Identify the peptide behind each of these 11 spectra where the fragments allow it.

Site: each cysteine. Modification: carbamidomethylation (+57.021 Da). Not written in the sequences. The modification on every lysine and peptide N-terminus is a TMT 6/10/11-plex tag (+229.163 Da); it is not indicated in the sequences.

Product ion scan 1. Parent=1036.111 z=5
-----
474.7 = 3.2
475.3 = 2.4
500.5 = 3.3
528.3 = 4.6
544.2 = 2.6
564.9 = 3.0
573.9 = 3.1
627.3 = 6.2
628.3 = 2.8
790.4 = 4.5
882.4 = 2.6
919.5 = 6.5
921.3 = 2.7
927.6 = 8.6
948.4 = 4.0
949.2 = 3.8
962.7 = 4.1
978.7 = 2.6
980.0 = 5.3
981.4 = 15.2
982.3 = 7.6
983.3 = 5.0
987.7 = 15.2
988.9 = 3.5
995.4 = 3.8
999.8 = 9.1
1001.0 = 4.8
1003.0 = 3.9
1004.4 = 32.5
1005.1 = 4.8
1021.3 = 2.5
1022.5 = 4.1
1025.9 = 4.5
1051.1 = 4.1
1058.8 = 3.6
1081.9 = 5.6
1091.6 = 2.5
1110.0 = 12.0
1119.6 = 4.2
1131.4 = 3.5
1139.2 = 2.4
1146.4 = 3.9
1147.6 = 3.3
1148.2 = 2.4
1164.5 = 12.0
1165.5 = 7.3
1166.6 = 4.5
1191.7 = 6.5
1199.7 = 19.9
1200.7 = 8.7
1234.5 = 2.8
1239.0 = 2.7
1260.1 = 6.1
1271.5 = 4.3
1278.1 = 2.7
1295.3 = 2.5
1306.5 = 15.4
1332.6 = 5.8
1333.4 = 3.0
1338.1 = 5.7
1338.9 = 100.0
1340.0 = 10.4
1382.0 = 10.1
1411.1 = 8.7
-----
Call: none found
Observed mass: 5175.519 Da

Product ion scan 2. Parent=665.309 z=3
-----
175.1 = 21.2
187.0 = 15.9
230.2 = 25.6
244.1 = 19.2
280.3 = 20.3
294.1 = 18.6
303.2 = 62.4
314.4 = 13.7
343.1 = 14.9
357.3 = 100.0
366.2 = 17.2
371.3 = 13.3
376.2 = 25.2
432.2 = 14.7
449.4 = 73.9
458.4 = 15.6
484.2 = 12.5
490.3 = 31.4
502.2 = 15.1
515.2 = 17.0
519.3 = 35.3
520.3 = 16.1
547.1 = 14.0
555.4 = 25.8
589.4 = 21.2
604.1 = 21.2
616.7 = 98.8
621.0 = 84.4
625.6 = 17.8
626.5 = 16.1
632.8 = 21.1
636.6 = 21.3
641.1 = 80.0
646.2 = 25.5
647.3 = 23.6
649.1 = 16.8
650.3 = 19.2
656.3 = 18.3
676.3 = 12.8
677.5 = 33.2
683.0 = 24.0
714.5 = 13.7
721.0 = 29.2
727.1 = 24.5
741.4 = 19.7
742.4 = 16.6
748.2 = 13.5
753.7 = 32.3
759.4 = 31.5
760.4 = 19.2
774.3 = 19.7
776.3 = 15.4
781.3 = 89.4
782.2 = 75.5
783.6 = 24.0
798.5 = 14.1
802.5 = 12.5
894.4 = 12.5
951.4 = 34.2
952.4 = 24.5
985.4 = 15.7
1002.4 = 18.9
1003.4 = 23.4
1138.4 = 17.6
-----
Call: IM(+15.99)S(+79.97)SIGEGIDFSQER
Conf.: moderate, 65%
Runners-up: IM(+15.99)SS(+79.97)IGEGIDFSQER - very weak, 35%
Observed mass: 1992.905 Da
Peak assignments for the leading candidate:
ion	m/z
y1	175.1
b1	343.1
y3	432.2
b2	490.3
y4-17 or b8-98^2+	502.2
y4	519.3
y4 iso1	520.3
prec-98^3+	632.8
b4-98	646.2
b5-98	759.4
b5-98 iso1	760.4
y6	781.3
y7	894.4
y8	951.4
y8 iso1	952.4
b8-98	1002.4

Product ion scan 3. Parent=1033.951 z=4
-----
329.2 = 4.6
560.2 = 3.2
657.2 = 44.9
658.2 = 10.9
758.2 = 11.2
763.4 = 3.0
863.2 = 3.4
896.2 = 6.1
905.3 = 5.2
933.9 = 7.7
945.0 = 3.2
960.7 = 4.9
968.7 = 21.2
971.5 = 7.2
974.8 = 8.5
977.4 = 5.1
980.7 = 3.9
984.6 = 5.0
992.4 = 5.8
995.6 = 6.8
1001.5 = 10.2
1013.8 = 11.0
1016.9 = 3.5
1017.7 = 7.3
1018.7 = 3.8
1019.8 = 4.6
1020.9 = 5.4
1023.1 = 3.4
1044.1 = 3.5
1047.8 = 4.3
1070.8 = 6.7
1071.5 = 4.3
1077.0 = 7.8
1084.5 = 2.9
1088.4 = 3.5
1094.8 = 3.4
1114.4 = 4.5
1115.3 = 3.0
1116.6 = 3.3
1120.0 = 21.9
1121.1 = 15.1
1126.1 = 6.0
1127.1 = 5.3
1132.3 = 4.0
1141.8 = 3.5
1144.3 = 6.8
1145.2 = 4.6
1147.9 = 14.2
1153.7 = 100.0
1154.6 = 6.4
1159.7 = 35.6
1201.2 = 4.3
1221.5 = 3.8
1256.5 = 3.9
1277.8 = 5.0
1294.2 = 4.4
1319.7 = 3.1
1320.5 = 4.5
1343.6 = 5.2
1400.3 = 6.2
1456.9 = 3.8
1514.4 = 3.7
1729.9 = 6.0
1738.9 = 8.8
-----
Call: unknown
Observed mass: 4131.775 Da

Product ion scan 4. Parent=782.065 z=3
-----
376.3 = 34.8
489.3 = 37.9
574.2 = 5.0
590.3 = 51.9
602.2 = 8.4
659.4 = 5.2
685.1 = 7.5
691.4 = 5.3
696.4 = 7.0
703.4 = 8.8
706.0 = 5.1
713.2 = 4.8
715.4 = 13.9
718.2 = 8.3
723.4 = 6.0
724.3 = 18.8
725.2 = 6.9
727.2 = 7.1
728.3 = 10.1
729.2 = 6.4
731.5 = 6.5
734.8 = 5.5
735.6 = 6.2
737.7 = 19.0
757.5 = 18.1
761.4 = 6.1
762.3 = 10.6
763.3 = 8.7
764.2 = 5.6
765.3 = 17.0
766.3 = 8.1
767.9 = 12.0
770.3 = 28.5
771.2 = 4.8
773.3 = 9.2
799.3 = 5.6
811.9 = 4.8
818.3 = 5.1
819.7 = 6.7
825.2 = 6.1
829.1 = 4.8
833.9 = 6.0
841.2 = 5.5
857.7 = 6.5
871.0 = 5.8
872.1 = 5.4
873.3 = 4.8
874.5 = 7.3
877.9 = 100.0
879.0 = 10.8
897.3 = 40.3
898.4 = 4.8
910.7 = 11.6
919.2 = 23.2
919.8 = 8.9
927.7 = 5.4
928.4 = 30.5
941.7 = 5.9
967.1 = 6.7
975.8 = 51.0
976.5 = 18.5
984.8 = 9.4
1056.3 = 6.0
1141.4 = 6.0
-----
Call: unknown
Observed mass: 2343.173 Da

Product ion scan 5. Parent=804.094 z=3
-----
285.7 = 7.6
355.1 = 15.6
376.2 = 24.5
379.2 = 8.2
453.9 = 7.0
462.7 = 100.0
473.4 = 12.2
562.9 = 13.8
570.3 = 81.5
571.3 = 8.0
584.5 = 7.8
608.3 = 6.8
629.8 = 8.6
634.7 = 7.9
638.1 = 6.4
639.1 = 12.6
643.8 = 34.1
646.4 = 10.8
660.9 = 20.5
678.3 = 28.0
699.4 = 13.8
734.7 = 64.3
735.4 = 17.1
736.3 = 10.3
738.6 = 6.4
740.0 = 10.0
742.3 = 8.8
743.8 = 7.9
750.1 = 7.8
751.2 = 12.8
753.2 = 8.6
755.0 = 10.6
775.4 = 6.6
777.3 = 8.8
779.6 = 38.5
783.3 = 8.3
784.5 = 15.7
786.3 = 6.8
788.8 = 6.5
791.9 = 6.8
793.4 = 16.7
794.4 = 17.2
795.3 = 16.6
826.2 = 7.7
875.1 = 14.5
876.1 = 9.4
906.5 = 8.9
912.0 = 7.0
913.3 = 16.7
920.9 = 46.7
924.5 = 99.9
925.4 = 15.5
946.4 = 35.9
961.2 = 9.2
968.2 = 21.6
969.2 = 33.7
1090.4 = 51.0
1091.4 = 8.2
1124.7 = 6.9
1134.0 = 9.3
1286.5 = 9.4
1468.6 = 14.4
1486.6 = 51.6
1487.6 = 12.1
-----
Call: STT(+79.97)PPPAEPVSLPQEPPK
Conf.: moderate, 65%
Runners-up: ST(+79.97)TPPPAEPVSLPQEPPK - very weak, 25%; S(+79.97)TTPPPAEPVSLPQEPPK - very weak, 10%
Observed mass: 2409.260 Da
Peak assignments for the leading candidate:
ion	m/z
y3^2+	285.7
y1	376.2
y6^2+	462.7
y8^2+	562.9
y3	570.3
y3 iso1	571.3
b10-18^2+	634.7
b11-98^2+	638.1
b10^2+	643.8
y10^2+	660.9
b11-18^2+ or b4-18	678.3
y4	699.4
b12-18^2+	734.7
b5-18	775.4
b13-18^2+	783.3
b5	793.4
y15^2+	906.5
b15-18^2+	912.0
b15^2+	920.9
y6	924.5
y6 iso1	925.4
b16^2+ or b17-98^2+	969.2
b8	1090.4
b8 iso1	1091.4
y8	1124.7
b10	1286.5
b12	1486.6
b12 iso1	1487.6

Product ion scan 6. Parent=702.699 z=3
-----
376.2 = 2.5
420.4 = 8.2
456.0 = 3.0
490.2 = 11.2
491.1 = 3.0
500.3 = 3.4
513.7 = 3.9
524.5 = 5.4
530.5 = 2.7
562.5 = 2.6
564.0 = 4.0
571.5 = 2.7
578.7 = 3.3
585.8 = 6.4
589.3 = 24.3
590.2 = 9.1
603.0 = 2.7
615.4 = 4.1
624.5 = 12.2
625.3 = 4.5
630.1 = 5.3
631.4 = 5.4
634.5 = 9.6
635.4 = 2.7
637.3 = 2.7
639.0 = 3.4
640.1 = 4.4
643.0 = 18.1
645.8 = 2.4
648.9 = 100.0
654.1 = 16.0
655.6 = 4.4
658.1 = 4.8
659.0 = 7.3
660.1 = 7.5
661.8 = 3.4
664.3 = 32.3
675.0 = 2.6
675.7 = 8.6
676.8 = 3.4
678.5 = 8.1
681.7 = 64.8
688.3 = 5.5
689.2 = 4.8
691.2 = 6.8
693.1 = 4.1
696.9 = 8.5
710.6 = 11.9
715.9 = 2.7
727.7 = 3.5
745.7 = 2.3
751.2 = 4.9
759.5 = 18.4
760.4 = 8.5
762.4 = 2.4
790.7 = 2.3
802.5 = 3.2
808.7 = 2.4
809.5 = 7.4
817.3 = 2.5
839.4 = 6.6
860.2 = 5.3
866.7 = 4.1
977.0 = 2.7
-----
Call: LS(+79.97)SM(+15.99)DVTHAHLVNK
Conf.: very weak, 35%
Runners-up: LSS(+79.97)M(+15.99)DVTHAHLVNK - very weak, 35%; LSSM(+15.99)DVT(+79.97)HAHLVNK - very weak, 30%
Observed mass: 2105.075 Da
Peak assignments for the leading candidate:
ion	m/z
y1	376.2
y5^2+	420.4
y2	490.2
y2 iso1	491.1
y3	589.3
y3 iso1	590.2
y9^2+	624.5
b9^2+	634.5
b10-98^2+	654.1
y10^2+	681.7
prec-18^3+	696.9
b11-98^2+	710.6
b11^2+	759.5
y5	839.4

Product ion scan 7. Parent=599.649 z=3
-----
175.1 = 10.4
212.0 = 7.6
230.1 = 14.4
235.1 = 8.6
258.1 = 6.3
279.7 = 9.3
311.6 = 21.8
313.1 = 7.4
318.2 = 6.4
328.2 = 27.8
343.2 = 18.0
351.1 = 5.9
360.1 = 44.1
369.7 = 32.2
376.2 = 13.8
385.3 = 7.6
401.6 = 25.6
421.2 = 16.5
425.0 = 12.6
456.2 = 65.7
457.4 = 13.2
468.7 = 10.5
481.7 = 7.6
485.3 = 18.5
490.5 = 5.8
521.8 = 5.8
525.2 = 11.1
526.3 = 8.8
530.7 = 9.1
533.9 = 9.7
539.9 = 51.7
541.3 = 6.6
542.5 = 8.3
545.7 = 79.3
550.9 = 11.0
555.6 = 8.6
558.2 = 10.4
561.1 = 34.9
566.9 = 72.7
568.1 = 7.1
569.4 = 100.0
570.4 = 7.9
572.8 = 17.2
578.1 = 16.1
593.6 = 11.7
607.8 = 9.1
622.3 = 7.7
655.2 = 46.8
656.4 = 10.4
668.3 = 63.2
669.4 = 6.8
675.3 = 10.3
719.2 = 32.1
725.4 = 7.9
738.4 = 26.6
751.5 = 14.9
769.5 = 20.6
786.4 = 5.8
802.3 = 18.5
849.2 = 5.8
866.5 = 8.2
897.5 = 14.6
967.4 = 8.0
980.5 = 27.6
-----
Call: ILIVTQT(+79.97)PHYM(+15.99)R
Conf.: very strong, 99%
Runners-up: -
Molecular formula: C75[13C]4H131N19[15N]O23PS; Observed mass: 1795.925 Da
Peak assignments:
ion	m/z
y1	175.1
y4^2+	311.6
b1	343.2
y5^2+	360.1
y6-98^2+	401.6
b2	456.2
b2 iso1	457.4
y3	485.3
b7-18^2+	530.7
b7^2+	539.9
a3	541.3
prec-98^3+	566.9
b3	569.4
b3 iso1	570.4
prec-18^3+	593.6
b9-98^2+	607.8
b4	668.3
b4 iso1	669.4
y5	719.2
b10^2+	738.4
b5-18	751.5
b5	769.5
y6-98	802.3
b6	897.5

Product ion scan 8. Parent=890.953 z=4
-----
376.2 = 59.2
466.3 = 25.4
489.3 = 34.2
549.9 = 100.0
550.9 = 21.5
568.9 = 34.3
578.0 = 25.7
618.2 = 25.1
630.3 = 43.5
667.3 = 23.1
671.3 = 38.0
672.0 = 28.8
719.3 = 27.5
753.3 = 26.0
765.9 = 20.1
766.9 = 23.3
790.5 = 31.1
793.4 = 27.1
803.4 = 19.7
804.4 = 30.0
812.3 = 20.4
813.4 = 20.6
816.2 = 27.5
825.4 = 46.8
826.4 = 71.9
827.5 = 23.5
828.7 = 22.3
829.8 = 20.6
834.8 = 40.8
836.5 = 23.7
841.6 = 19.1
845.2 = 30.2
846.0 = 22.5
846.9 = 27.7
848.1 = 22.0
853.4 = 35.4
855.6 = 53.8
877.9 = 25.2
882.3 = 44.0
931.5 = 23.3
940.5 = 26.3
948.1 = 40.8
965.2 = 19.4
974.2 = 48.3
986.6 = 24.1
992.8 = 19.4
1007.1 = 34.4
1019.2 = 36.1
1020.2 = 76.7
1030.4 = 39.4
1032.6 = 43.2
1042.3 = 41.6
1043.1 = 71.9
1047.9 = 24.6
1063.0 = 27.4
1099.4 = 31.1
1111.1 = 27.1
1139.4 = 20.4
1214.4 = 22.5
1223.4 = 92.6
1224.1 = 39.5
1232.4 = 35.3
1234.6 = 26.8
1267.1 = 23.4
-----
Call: SISLPVPVLVEDTSSSSEYGSVS(+79.97)PDTELK
Conf.: strong, 85%
Runners-up: SISLPVPVLVEDTSSSSEYGS(+79.97)VSPDTELK - very weak, 5%
Molecular formula: C147[13C]8H253N32[15N]2O58P; Observed mass: 3559.783 Da
Peak assignments for the leading candidate:
ion	m/z
y1	376.2
y6^2+	466.3
y2	489.3
y7^2+	549.9
y3	618.2
b4	630.3
y10^2+	671.3
y4	719.3
b6	826.4
b6 iso1	827.5
y14-98^2+	855.6
y6	931.5
y15^2+	948.1
y17^2+	1042.3
y18^2+	1099.4
b22^2+	1232.4
b10	1234.6
b23-98^2+	1267.1

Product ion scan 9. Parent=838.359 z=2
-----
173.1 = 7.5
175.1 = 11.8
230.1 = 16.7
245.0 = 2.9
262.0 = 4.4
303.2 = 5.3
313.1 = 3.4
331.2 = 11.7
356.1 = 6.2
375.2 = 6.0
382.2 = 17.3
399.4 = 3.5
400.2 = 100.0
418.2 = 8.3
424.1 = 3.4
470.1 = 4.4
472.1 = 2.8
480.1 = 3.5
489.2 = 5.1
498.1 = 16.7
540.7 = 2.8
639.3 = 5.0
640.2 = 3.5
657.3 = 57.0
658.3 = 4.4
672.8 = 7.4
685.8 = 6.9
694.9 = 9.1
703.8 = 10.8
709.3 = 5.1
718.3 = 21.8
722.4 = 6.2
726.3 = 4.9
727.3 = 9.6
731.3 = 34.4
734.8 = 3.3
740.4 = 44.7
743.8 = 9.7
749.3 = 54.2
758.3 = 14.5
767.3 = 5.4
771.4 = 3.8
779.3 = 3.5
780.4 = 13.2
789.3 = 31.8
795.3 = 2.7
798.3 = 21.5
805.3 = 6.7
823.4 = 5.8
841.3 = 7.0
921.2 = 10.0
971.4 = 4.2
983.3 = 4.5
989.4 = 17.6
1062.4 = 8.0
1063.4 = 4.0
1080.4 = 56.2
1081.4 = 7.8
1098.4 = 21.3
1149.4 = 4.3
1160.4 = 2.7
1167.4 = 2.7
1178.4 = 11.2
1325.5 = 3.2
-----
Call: TS(+79.97)PPCS(+79.97)PANLSR
Conf.: very strong, 99%
Runners-up: -
Molecular formula: C60[13C]4H109N18[15N]O27P2S; Observed mass: 1674.703 Da
Peak assignments:
ion	m/z
y1	175.1
y2-17	245.0
y2	262.0
a1	303.2
b1	331.2
y3	375.2
b2-98	400.2
a2	470.1
y4-17	472.1
b2-18	480.1
y4	489.2
b2	498.1
y10-98^2+	540.7
y6-18	639.3
y6	657.3
y6 iso1	658.3
y7-98	726.3
prec-98^2+	789.3
b6-98	921.2
y9-98	983.3
y10-98	1080.4
b7-18	1098.4
y10-18	1160.4
y10	1178.4

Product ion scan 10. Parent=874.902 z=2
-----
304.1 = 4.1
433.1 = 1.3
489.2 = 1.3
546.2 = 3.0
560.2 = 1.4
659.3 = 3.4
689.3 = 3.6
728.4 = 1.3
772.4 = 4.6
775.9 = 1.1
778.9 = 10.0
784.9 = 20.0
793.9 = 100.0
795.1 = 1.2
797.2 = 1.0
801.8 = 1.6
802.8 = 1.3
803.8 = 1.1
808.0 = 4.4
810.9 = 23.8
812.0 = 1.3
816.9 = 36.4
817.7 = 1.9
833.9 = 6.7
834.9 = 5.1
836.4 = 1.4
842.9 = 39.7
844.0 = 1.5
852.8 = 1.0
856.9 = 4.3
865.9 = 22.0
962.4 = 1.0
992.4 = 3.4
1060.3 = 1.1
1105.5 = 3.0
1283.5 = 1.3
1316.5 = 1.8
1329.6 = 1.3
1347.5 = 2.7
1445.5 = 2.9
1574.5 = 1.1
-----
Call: unknown
Observed mass: 1747.789 Da

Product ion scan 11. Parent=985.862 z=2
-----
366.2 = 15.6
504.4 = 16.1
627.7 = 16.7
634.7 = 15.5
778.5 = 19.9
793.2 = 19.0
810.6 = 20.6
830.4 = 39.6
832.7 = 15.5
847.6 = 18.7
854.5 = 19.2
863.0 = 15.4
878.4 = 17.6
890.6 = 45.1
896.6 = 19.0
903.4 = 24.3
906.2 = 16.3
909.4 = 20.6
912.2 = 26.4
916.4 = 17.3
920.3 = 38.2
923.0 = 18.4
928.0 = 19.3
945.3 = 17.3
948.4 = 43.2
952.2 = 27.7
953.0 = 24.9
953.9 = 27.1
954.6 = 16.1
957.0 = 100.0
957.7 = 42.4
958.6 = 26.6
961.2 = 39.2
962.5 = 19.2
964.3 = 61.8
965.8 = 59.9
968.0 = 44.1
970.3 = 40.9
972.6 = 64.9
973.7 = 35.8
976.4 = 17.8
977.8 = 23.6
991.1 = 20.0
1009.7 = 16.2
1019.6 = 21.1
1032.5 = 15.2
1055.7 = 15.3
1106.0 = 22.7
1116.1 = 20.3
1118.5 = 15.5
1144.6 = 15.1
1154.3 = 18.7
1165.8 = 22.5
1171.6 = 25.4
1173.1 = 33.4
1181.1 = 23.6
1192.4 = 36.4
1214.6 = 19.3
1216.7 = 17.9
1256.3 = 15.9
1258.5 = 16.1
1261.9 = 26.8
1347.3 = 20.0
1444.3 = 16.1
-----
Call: no confident match
Observed mass: 1969.709 Da

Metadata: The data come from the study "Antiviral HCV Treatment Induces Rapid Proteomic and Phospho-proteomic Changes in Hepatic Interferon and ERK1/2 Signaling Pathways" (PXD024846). The sample material stems from Homo sapiens. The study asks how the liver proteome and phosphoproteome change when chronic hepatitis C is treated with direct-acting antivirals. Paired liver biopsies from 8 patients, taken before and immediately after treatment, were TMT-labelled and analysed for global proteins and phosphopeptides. Spectra from Orbitrap Fusion. Fragment tolerance: 0.5 m/z.